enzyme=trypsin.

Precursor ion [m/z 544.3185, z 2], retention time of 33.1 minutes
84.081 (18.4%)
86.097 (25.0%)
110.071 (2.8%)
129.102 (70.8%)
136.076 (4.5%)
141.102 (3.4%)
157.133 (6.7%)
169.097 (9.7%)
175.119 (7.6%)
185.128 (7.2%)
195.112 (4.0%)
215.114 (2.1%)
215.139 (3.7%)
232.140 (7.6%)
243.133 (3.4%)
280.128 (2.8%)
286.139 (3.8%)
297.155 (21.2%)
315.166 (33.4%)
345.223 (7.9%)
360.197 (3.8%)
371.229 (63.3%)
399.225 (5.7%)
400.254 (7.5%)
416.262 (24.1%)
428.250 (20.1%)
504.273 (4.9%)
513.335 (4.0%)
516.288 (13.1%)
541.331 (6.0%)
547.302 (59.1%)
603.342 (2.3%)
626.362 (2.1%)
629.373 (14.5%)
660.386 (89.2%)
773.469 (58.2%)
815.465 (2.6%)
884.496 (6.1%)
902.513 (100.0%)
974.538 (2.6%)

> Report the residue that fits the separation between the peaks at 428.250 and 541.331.
That is a gap of 113.081, so it matches leucine or isoleucine (L/I) (residue mass 113.084).

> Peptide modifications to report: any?
No reportable modification.

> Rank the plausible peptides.
GKEILMAIGR (99%)

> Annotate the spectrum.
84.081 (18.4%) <K-NH3 immonium>
86.097 (25.0%) <L/I immonium>
110.071 (2.8%) <none>
129.102 (70.8%) <none>
136.076 (4.5%) <none>
141.102 (3.4%) <none>
157.133 (6.7%) <internal AI-CO>
169.097 (9.7%) <b2-NH3>
175.119 (7.6%) <y1>
185.128 (7.2%) <internal AI>
195.112 (4.0%) <none>
215.114 (2.1%) <y2-NH3>
215.139 (3.7%) <internal EI-CO>
232.140 (7.6%) <y2>
243.133 (3.4%) <internal EI>
280.128 (2.8%) <none>
286.139 (3.8%) <none>
297.155 (21.2%) <b3-H2O>
315.166 (33.4%) <b3>
345.223 (7.9%) <y3>
360.197 (3.8%) <none>
371.229 (63.3%) <internal KEI>
399.225 (5.7%) <none>
400.254 (7.5%) <a4>
416.262 (24.1%) <y4>
428.250 (20.1%) <b4>
504.273 (4.9%) <none>
513.335 (4.0%) <none>
516.288 (13.1%) <none>
541.331 (6.0%) <b5>
547.302 (59.1%) <y5>
603.342 (2.3%) <none>
626.362 (2.1%) <none>
629.373 (14.5%) <none>
660.386 (89.2%) <y6>
773.469 (58.2%) <y7>
815.465 (2.6%) <none>
884.496 (6.1%) <y8-H2O>
902.513 (100.0%) <y8>
974.538 (2.6%) <none>

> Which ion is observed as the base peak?
The peak at m/z 902.513 is assigned to y8, which represents the last 8 residues (EILMAIGR), charge 1+.

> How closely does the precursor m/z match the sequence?
Error in ppm: +0.5 (calculated m/z 544.3183).

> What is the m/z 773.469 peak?
The ion at m/z 773.469 is y7, corresponding to the last 7 residues (ILMAIGR), charge 1+.